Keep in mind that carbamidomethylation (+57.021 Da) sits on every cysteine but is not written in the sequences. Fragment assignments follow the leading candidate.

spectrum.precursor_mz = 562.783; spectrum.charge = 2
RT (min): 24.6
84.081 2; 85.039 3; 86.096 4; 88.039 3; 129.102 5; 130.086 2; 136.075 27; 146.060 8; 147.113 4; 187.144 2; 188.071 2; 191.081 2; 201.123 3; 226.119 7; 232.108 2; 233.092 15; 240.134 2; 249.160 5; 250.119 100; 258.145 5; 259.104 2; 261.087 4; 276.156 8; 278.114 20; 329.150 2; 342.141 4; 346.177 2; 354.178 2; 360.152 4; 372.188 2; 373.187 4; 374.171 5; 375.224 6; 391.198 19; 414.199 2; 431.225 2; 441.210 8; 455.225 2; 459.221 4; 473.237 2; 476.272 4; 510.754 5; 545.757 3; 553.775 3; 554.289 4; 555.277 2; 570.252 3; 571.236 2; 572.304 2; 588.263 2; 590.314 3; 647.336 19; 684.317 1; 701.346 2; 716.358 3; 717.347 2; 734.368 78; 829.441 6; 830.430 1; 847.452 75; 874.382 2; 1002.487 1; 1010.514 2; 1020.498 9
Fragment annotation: 84.081 -> imm K-NH3; 86.096 -> imm L/I; 129.102 -> y1-H2O; 130.086 -> y1-NH3; 136.075 -> imm Y; 147.113 -> y1; 201.123 -> LS internal; 250.119 -> a2; 258.145 -> y2-H2O; 259.104 -> SGN internal; 261.087 -> b2-NH3; 276.156 -> y2; 278.114 -> b2; 360.152 -> SGNT internal; 372.188 -> LSGN internal; 373.187 -> b3-H2O; 374.171 -> b3-NH3; 375.224 -> y3; 391.198 -> b3; 476.272 -> y4; 553.775 -> precursor-H2O++; 572.304 -> y5-H2O; 590.314 -> y5; 647.336 -> y6; 716.358 -> y7-H2O; 717.347 -> y7-NH3; 734.368 -> y7; 829.441 -> y8-H2O; 830.430 -> y8-NH3; 847.452 -> y8; 1010.514 -> y9
Candidate peptides:
1. NYLSGNTVEK (near certain, 99%)
PTMs: none
Matched intensity: 79%
Backbone bonds with an ion: 9 of 9
Organism: Pisum sativum
Residues the ladder does not order: none

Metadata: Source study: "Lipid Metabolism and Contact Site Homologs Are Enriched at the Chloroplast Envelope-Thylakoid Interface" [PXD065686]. The sample comes from Lathyrus oleraceus. Sample details: material: chloroplast membrane fraction; extract: sucrose gradient membrane fraction, in-gel tryptic digest. Proteolytic enzyme: trypsin. Instrument used: Orbitrap Eclipse.